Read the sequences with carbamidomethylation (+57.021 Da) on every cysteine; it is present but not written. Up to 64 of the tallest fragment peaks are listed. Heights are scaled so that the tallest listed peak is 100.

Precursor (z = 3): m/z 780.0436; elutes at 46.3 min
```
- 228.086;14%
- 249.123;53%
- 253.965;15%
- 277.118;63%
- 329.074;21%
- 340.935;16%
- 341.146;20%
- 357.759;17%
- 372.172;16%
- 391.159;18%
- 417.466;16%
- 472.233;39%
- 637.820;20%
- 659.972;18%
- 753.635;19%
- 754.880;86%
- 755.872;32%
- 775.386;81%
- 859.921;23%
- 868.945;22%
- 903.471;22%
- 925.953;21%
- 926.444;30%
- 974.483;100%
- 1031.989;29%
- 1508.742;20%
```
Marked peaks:
- 775.386: y7
- 903.471: y8 +K
- 637.820: y11(2+) +HAY
- 1508.742: y13 +PH
- 754.880: y13(2+)
- 925.953: y16(2+) +DQV
- 974.483: y17(2+) +P
- 277.118: b2 +FE
- 391.159: b3 +N
- 859.921: y15-NH3(2+)
- 249.123: a2
- 341.146: ENP internal
ID: FENPDQVPHHAYKPFGNGQR (90%)
Mods: none
Monoisotopic mass: 2337.1039 Da
Backbone bonds with an ion: 7 of 19
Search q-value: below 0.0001
Species: Bacillus atrophaeus
Observed mass: 2337.109 Da
Residues whose order the peaks leave open: F1-E2, D5-V7, P8-H9, H10-Y12, P14-R20

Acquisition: Species sampled: Bacillus atrophaeus ATCC 9372. Experimental condition: strain: ATCC 9372; material: spores; extract: SDS-PAGE single band, trypsin digest. Digestion was done with trypsin. The instrument used was Q Exactive HF.